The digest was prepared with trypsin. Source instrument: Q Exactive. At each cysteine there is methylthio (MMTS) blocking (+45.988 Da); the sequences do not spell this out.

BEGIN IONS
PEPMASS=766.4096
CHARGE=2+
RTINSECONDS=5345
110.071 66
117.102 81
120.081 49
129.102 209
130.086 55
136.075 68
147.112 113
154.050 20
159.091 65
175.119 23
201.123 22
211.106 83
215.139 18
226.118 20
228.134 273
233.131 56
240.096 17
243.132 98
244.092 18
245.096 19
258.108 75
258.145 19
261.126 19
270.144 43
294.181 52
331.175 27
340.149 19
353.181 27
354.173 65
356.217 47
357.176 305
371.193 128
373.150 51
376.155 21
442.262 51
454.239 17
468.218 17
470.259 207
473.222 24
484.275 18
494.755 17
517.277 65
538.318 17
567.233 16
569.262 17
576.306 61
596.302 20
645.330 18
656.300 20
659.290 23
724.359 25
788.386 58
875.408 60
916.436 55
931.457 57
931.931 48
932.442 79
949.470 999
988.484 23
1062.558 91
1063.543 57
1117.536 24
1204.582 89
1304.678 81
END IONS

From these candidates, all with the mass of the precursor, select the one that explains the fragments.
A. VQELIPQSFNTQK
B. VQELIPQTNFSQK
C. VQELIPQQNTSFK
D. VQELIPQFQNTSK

Result: C, VQELIPQQNTSFK. The b and y ions that match come to 8 for A, 8 for B, 10 for C and 8 for D.

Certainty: firm, 99%
Assigned peaks:
949.470  y(8)
357.176  b(3)
228.134  b(2)
129.102  y(1)-H2O
470.259  b(4)
371.193  int(QEL)
147.112  y(1)
243.132  int(EL)
1062.558  y(9)
211.106  b(2)-NH3
1304.678  y(11)
932.442  y(8)-NH3
258.108  int(QE)
354.173  y(6)-NH3++
931.457  y(8)-H2O
130.086  y(1)-NH3
294.181  y(2)
442.262  a(4)
120.081  immonium F
356.217  int(ELI)
353.181  int(QEL-H2O)
724.359  y(6)
226.118  int(PQ)
596.302  y(5)
656.300  int(PQQNTS)
340.149  b(3)-NH3
484.275  int(QELI)
215.139  int(EL-CO)
240.096  int(QE-H2O)
468.218  int(PQQN)